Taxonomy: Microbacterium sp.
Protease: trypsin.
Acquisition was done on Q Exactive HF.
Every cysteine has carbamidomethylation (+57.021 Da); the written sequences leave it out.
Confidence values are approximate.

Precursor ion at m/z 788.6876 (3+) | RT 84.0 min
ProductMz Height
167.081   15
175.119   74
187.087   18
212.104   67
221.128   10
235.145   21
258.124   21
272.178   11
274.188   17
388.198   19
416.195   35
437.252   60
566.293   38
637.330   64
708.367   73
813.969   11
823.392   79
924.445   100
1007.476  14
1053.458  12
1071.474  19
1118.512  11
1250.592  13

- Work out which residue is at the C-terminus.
  Residue: arginine (R).

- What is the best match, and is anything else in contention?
  GTAWLDTGTFDQM(+15.99)TDAAEYVR
Estimated probability: 0.99

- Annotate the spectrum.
  924.45 [y8], 823.39 [y7], 175.12 [y1], 708.37 [y6], 212.10 [b3-H2O], 637.33 [y5], 437.25 [y3], 566.29 [y4], 416.20 [b4], 258.12 [internal-AW], 388.20 [a4], 1071.47 [y9], 274.19 [y2], 1007.48 [y9-CH4SO], 1053.46 [y9-H2O]